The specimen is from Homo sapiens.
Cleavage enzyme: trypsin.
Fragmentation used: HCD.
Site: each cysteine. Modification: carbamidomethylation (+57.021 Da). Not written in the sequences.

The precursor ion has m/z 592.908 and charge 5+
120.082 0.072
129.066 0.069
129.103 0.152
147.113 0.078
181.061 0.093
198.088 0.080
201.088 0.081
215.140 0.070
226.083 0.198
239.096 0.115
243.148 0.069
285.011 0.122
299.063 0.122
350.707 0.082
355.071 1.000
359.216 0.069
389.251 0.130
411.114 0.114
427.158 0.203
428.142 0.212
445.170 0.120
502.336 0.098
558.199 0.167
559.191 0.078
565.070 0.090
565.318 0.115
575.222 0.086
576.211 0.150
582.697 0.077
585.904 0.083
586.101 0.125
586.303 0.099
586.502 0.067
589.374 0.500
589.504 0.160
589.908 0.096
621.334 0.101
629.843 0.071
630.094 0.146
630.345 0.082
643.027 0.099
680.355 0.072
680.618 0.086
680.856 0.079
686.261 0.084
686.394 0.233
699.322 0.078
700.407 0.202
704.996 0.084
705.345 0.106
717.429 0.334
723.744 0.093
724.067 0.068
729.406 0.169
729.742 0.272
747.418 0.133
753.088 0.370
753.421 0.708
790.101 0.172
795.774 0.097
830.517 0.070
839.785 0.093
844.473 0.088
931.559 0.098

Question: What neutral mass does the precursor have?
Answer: 2959.504 Da = 5 × (m/z − 1.00728).

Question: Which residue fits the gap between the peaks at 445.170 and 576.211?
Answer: The difference is 131.041, which corresponds to methionine (M), residue mass 131.040.

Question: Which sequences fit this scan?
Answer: QNSDMQAELQKKQEELETLQSINKK (99%)

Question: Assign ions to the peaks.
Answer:
- 129.103: y1-18
- 147.113: y1
- 201.088: AE internal
- 215.140: TL internal
- 226.083: b2-17
- 243.148: NK internal
- 350.707: y6-17^2
- 359.216: y6^2
- 389.251: y3
- 427.158: b4-18
- 428.142: b4-17
- 445.170: b4
- 502.336: y4
- 558.199: b5-18
- 559.191: b5-17
- 576.211: b5
- 589.374: y5
- 589.504: precursor-17^5
- 686.261: b6-18
- 686.394: y17^3
- 700.407: y6-17
- 717.429: y6
- 729.406: y18^3
- 729.742: y18^3 iso1
- 753.088: y19^3
- 753.421: y19^3 iso1
- 795.774: y20^3
- 830.517: y7
- 844.473: y14^2
- 931.559: y8